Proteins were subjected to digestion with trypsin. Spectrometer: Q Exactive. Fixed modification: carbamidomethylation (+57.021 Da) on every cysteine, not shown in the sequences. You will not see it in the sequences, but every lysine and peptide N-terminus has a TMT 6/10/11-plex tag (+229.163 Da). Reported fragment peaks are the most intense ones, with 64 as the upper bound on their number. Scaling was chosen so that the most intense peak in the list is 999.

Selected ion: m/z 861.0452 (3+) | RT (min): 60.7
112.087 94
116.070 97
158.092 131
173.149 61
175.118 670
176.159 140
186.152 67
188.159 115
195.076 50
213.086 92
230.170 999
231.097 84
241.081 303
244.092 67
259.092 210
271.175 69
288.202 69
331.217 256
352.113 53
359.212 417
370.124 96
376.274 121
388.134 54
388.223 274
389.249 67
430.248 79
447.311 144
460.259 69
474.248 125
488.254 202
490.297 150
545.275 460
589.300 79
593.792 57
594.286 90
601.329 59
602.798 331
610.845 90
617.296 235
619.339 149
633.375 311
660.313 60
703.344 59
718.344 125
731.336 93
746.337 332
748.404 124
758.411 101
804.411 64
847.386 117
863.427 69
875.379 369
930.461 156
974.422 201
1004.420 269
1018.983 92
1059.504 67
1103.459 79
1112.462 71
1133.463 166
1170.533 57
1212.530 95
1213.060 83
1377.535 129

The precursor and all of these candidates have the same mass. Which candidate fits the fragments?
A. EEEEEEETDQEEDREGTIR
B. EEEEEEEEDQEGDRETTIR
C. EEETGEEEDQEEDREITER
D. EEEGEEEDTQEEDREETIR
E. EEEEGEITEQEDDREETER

B = EEEEEEEEDQEGDRETTIR.

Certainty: 0.99
Assigned peaks: 230.170 [intact tag], 175.118 [y1], 359.212 [b1], 875.379 [b5], 746.337 [b4], 602.798 [y10 2+], 241.081 [int. EE-H2O], 388.223 [y6 2+], 1004.420 [b6], 331.217 [a1], 617.296 [b3], 259.092 [int. EE], 488.254 [b2], 1133.463 [b7], 930.461 [y8-NH3], 490.297 [y4], 619.339 [y5], 158.092 [y1-NH3], 1377.535 [b9], 718.344 [a4], 474.248 [y8 2+], 847.386 [a5], 758.411 [y6-NH3], 370.124 [int. EEE-H2O], 112.087 [immonium R-NH3], 213.086 [int. ET-H2O], 594.286 [y10-NH3 2+], 231.097 [int. ET], 589.300 [a3], 288.202 [y2], 271.175 [y2-NH3], 460.259 [a2], 1059.504 [y9-NH3], 389.249 [y3], 244.092 [int. DQ], 660.313 [y11 2+], 601.329 [y5-H2O], 593.792 [y10-H2O 2+], 388.134 [int. EEE]
Likely co-fragmented peptide: EADGEQDEEEKDDGEAK [z=3] - 376.274 [y1], 430.248 [b2], 447.311 [y2], 545.275 [b3], 633.375 [y4], 731.336 [b5], 748.404 [y5], 863.427 [y6], 974.422 [b7], 1103.459 [b8]